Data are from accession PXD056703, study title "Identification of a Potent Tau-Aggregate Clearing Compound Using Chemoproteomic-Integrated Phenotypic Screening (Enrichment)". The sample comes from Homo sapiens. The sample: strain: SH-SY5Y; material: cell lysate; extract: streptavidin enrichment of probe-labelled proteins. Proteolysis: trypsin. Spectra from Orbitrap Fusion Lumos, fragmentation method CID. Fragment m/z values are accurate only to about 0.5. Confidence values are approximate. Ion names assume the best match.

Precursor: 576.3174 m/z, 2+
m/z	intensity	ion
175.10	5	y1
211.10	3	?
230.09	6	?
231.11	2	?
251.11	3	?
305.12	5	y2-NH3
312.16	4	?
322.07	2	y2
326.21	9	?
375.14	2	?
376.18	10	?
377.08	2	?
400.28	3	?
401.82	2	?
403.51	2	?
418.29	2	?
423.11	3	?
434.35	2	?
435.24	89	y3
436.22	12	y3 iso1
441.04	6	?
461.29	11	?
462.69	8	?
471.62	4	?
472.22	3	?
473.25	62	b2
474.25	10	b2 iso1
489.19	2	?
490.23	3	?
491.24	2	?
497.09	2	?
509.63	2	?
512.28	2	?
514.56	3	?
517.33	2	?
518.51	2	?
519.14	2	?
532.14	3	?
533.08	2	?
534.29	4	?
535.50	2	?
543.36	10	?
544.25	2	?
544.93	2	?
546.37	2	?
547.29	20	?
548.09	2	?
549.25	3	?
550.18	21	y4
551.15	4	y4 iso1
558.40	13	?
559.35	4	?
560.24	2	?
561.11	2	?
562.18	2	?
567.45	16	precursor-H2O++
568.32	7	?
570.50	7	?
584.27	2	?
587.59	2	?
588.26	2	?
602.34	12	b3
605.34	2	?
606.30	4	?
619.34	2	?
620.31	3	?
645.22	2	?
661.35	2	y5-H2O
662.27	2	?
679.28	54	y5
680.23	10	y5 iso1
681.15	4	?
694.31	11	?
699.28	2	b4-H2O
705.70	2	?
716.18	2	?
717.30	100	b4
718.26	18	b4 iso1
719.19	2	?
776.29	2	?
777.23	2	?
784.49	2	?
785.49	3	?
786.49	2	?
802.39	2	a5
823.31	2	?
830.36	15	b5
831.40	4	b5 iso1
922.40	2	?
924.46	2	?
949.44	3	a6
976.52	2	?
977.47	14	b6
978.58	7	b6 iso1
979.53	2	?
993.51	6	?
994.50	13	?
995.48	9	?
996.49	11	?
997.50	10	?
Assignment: K(tmt)DEDLFR
Probability correct: 80%
Other contenders: none in contention